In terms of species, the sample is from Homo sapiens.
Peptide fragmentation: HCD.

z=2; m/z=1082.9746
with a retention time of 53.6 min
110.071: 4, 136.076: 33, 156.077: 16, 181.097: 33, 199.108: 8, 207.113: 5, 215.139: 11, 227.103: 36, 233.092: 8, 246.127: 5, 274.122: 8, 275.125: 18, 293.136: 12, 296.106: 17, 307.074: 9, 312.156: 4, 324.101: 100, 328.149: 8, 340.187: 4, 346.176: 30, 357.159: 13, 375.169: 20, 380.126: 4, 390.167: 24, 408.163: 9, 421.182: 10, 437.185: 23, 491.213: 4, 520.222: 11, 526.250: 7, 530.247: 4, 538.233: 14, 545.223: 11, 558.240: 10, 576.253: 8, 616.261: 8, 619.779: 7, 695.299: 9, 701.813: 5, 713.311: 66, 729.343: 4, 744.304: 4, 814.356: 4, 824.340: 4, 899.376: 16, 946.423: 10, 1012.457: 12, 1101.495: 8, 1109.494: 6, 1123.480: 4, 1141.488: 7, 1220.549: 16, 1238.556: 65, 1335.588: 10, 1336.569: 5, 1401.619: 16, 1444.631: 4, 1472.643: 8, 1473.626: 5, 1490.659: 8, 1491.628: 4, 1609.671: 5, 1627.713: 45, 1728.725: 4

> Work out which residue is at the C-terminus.
That is histidine (H).

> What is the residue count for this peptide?
18 residues in total.

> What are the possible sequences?
YC[+57.0215]LTPEYPELGEPAHN[+0.9840]HH
Assignment confidence: 99%
Close rivals: n/a

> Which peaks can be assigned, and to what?
324.101	b2
713.311	y6
1238.556	y11
1627.713	y14
227.103	int. PE
136.076	imm. Y
181.097	int. TP-H2O
390.167	int. PEY
437.185	b3
375.169	int. C[+57.0215]LT
275.125	y2-H2O
296.106	a2
156.077	y1
1220.549	y11-H2O
899.376	y8
1401.619	y12
538.233	b4
357.159	int. C[+57.0215]LT-H2O
1012.457	y9
293.136	y2
545.223	y4
215.139	int. LT
520.222	b4-H2O
421.182	int. PAHN[+0.9840]
558.240	int. PAHN[+0.9840]H
408.163	y3
199.108	int. TP
274.122	int. C[+57.0215]L
328.149	int. TPE
616.261	y5
619.779	y11 2+
526.250	int. PELGE
246.127	int. C[+57.0215]L-CO
491.213	int. TPEY
340.187	int. PEL
814.356	y14 2+
729.343	int. PEYPEL
110.071	imm. H
824.340	y7-H2O

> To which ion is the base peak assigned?
Peak at m/z 324.101, assigned b2: the first 2 residues (YC), charge 1+.

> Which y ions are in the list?
y1, y2, y3, y4, y5, y6, y8, y9, y11, y12 and y14.